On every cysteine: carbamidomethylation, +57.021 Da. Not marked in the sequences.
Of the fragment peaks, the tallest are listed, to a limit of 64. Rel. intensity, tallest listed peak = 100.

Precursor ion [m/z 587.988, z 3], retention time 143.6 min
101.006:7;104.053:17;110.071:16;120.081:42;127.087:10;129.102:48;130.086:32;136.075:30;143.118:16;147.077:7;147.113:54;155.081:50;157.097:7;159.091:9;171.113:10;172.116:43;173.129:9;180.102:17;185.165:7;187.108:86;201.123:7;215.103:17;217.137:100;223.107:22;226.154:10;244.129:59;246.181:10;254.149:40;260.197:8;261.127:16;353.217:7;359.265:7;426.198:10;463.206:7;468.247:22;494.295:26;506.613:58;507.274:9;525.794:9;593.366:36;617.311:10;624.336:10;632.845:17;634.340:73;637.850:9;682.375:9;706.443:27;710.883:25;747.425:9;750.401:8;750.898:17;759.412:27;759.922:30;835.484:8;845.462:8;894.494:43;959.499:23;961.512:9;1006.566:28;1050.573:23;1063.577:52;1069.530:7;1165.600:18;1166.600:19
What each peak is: 147.077 y1 +Q; 244.129 y2 +P; 634.340 y5 +PRH; 747.425 y6 +L; 894.494 y7 +F; 1050.573 y9 +GV; 525.794 y9++; 1165.600 y10 +D; 632.845 y11++ +V; 682.375 y12++ +V; 710.883 y13++ +G; 759.412 y14++ +P; 506.613 y14+++; 759.922 b14++; 617.311 y5-NH3; 624.336 y11-NH3++; 750.401 y14-H2O++; 750.898 b14-H2O++; 217.137 a2; 254.149 int. PGV; 353.217 int. PGVV; 468.247 int. PGVVD; 104.053 immonium M; 110.071 immonium H; 120.081 immonium F; 1166.600 y10 isotope
Call: MIPGVVDGVFLPRHPQ (high, 99%)
Modified residues: none | Chemical formula: C81H128N22O20S | Monoisotopic mass: 1760.9396 Da | Protein: Cocaine esterase (CES2, O00748) | Position in protein: 309-324 | Taxon: Homo sapiens | Order not shown by the fragments: M1-I2, G8-V9, P12-H14

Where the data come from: Material from Homo sapiens was analysed. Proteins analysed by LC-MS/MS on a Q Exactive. MS/MS fragmentation: HCD.